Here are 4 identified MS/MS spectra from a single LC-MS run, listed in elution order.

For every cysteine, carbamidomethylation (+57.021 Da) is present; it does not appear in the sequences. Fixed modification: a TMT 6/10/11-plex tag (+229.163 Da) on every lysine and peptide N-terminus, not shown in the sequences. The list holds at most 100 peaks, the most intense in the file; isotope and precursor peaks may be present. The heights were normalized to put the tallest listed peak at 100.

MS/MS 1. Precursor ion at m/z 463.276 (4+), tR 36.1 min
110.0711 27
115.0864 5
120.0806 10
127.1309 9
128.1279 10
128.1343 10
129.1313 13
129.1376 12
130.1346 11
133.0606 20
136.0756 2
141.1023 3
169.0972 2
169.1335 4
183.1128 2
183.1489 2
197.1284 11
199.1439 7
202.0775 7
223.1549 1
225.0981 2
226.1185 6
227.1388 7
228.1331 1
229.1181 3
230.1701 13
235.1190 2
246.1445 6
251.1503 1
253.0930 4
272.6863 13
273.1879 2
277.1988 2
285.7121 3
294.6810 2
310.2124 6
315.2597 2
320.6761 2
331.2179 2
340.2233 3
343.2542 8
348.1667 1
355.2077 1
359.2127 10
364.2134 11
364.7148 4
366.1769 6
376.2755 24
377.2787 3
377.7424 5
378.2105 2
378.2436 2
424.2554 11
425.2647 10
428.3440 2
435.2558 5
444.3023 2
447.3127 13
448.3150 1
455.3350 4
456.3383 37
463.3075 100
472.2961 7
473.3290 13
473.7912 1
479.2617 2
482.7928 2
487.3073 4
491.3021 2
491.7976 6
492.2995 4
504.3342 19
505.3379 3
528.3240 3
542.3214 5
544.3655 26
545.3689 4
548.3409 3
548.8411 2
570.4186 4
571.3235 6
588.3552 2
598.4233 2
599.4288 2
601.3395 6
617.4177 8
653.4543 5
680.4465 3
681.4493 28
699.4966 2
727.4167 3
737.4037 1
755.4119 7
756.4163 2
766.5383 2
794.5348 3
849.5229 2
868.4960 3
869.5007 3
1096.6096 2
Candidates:
#1 EIET(-h2o)AIIDHIQK | 0.85
Mods: dehydration on T4
Monoisotopic mass: 1849.0715 Da
Neutral mass: 1849.075 Da
Peak labels: 110.0711 = immonium H; 127.1309 = tag reporter; 128.1279 = tag reporter; 128.1343 = tag reporter; 129.1313 = tag reporter; 129.1376 = tag reporter; 130.1346 = tag reporter; 230.1701 = cleaved tag; 331.2179 = a1; 359.2127 = b1; 366.1769 = int(IDH); 376.2755 = y1; 377.2787 = y1 isotope; 377.7424 = y4^2; 378.2436 = y4^2 isotope; 435.2558 = y5^2; 444.3023 = a2; 472.2961 = b2; 479.2617 = int(IIDH); 482.7928 = y6-18^2; 487.3073 = y2-17; 491.7976 = y6^2; 492.2995 = y6^2 isotope; 504.3342 = y2; 505.3379 = y2 isotope; 548.3409 = y7^2; 548.8411 = y7^2 isotope; 601.3395 = b3; 617.4177 = y3; 727.4167 = a5; 737.4037 = b5-18; 755.4119 = b5; 756.4163 = b5 isotope; 868.4960 = b6; 869.5007 = b6 isotope; 1096.6096 = b8

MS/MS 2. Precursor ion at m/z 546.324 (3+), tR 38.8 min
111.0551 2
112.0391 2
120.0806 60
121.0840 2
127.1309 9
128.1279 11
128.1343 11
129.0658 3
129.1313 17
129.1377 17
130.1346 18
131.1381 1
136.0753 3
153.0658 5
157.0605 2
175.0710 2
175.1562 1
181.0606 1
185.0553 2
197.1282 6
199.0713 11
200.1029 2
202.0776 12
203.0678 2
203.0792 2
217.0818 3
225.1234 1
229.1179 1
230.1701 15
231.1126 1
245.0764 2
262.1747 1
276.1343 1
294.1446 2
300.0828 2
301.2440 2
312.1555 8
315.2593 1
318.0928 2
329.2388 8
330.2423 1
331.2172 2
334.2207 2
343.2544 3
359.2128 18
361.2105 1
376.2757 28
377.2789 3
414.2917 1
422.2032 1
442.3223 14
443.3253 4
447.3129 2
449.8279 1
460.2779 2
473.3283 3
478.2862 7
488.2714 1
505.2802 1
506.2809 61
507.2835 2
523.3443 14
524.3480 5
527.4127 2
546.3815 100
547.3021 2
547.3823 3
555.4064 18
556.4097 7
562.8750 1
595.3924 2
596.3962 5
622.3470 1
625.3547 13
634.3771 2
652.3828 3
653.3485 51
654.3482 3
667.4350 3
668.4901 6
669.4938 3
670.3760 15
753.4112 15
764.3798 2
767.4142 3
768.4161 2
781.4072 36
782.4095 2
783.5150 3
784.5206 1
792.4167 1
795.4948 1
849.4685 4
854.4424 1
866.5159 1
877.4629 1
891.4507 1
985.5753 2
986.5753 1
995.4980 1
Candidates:
#1 VILLN(deam)SDEFK | 0.99
Mods: deamidation on N5
Monoisotopic mass: 1635.9489 Da
Source protein: DNA-directed RNA polymerase subunit alpha (rpoA, A0A1Z3W7H6)
Neutral mass: 1635.950 Da
Peak labels: 120.0806 = immonium F; 121.0840 = immonium F isotope; 127.1309 = tag reporter; 128.1279 = tag reporter; 128.1343 = tag reporter; 129.1313 = tag reporter; 129.1377 = tag reporter; 130.1346 = tag reporter; 131.1381 = tag reporter; 230.1701 = cleaved tag; 262.1747 = y2^2; 300.0828 = int(N(deam)SD-18); 301.2440 = a1; 318.0928 = int(N(deam)SD); 329.2388 = b1; 330.2423 = b1 isotope; 376.2757 = y1; 377.2789 = y1 isotope; 442.3223 = b2; 443.3253 = b2 isotope; 523.3443 = y2; 524.3480 = y2 isotope; 527.4127 = a3; 555.4064 = b3; 556.4097 = b3 isotope; 634.3771 = y3-18; 652.3828 = y3; 668.4901 = b4; 669.4938 = b4 isotope; 767.4142 = y4; 768.4161 = y4 isotope; 783.5150 = b5; 784.5206 = b5 isotope; 854.4424 = y5; 985.5753 = b7; 986.5753 = b7 isotope

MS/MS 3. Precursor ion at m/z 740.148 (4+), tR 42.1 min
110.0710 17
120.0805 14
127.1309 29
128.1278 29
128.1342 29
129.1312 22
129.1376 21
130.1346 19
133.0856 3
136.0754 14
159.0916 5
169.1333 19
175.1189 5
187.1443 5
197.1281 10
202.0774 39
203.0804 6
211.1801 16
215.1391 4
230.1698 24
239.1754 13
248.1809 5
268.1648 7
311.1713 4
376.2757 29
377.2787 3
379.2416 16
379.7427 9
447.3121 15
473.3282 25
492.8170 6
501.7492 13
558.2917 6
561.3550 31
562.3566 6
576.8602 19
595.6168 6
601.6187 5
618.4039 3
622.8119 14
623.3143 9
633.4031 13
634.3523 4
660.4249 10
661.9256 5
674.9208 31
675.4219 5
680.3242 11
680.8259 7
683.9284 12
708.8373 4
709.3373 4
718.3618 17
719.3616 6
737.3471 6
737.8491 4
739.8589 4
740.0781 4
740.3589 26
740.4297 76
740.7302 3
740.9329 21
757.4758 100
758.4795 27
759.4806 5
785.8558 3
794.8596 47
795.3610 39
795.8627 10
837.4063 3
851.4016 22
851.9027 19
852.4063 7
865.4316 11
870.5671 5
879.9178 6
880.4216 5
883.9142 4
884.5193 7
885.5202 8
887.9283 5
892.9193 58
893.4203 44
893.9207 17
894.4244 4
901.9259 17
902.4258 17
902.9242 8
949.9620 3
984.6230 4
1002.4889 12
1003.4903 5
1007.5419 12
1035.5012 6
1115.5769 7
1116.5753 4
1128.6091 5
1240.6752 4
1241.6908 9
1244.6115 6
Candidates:
#1 EMLDFHIEN(deam)GGDLTIATIPVNAK | 0.98
Mods: deamidation on N9
Monoisotopic mass: 2956.5622 Da
Source protein: Glucose-1-phosphate adenylyltransferase (EU348_07535, A0A411DL60)
Neutral mass: 2956.563 Da
Peak labels: 110.0710 = immonium H; 120.0805 = immonium F; 127.1309 = tag reporter; 128.1278 = tag reporter; 128.1342 = tag reporter; 129.1312 = tag reporter; 129.1376 = tag reporter; 130.1346 = tag reporter; 169.1333 = int(PV-28); 187.1443 = int(LT-28); 197.1281 = int(PV); 215.1391 = int(LT); 230.1698 = cleaved tag; 311.1713 = int(PVN); 376.2757 = y1; 377.2787 = y1 isotope; 379.2416 = y5^2; 379.7427 = y5^2 isotope; 447.3121 = y2; 501.7492 = b6^2; 558.2917 = b7^2; 561.3550 = y3; 562.3566 = y3 isotope; 622.8119 = b8^2; 623.3143 = b8^2 isotope; 660.4249 = y4; 680.3242 = b9^2; 680.8259 = b9^2 isotope; 708.8373 = b10^2; 709.3373 = b10^2 isotope; 718.3618 = b4; 719.3616 = b4 isotope; 737.3471 = b11^2; 737.8491 = b11^2 isotope; 757.4758 = y5; 758.4795 = y5 isotope; 759.4806 = y5 2nd isotope; 785.8558 = b12-18^2; 794.8596 = b12^2; 795.3610 = b12^2 isotope; 795.8627 = b12^2 2nd isotope; 851.4016 = b13^2; 851.9027 = b13^2 isotope; 852.4063 = b13^2 2nd isotope; 865.4316 = b5; 870.5671 = y6; 892.9193 = b14-18^2; 893.4203 = b14-18^2 isotope; 893.9207 = b14-18^2 2nd isotope; 894.4244 = b14-18^2 3rd isotope; 901.9259 = b14^2; 902.4258 = b14^2 isotope; 902.9242 = b14^2 2nd isotope; 949.9620 = b15-17^2; 1002.4889 = b6; 1003.4903 = b6 isotope; 1035.5012 = b17-18^2; 1115.5769 = b7; 1116.5753 = b7 isotope; 1244.6115 = b8

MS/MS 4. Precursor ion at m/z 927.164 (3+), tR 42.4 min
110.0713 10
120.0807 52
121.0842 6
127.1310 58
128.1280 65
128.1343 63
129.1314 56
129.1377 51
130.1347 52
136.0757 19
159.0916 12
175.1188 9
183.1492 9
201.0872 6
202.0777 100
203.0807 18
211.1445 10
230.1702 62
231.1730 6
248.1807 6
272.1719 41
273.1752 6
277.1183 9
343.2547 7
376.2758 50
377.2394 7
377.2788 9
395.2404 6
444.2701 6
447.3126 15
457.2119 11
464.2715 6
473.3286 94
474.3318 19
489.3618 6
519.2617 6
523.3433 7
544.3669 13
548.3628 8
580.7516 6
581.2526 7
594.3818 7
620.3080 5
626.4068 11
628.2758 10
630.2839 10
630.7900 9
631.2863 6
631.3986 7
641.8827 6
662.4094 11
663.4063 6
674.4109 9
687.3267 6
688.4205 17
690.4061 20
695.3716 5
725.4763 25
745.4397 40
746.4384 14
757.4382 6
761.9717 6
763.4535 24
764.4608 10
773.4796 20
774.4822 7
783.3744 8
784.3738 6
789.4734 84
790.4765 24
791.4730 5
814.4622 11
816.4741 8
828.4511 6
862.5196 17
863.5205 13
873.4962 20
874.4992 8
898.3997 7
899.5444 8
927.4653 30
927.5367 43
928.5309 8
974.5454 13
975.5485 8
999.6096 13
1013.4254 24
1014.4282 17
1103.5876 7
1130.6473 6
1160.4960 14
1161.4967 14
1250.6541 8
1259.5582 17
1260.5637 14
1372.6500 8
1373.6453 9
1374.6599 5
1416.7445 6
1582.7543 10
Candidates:
#1 M(ox)LSIVPLMN(deam)GGGLFETGAGGSAPK | 0.95
Mods: oxidation on M1 and deamidation on N9
Monoisotopic mass: 2778.4702 Da
Neutral mass: 2778.470 Da
Peak labels: 120.0807 = immonium F; 121.0842 = immonium F isotope; 127.1310 = tag reporter; 128.1280 = tag reporter; 128.1343 = tag reporter; 129.1314 = tag reporter; 129.1377 = tag reporter; 130.1347 = tag reporter; 230.1702 = cleaved tag; 231.1730 = cleaved tag isotope; 376.2758 = y1; 377.2788 = y1 isotope; 457.2119 = int(PLMN(deam)); 473.3286 = y2; 474.3318 = y2 isotope; 544.3669 = y3; 626.4068 = b4-64; 631.3986 = y4; 662.4094 = a4; 688.4205 = y5; 690.4061 = b4; 725.4763 = b5-64; 745.4397 = y6; 746.4384 = y6 isotope; 789.4734 = b5; 790.4765 = b5 isotope; 791.4730 = b5 2nd isotope; 816.4741 = y7; 873.4962 = y8; 874.4992 = y8 isotope; 974.5454 = y9; 975.5485 = y9 isotope; 999.6096 = b7; 1103.5876 = y10; 1130.6473 = b8; 1250.6541 = y11; 1416.7445 = b12

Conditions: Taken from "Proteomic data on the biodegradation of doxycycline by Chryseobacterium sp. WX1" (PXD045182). Species of origin: Chryseobacterium sp. P567. A doxycycline-degrading bacterium, Chryseobacterium sp. WX1, was studied to understand the molecular basis of doxycycline degradation. Cells were grown in triplicate in degradation medium with or without doxycycline (50 mg/L) for 24 h, and proteomes were compared by TMT-labelled quantitative proteomics, with the pooled TMT sample fractionated into 14 runs. Experimental condition: strain: WX1; material: cells; time: 24 h; medium: doxycycline degradation medium. The peptides result from digestion with trypsin. Instrument = Orbitrap Exploris 480; fragmentation = HCD.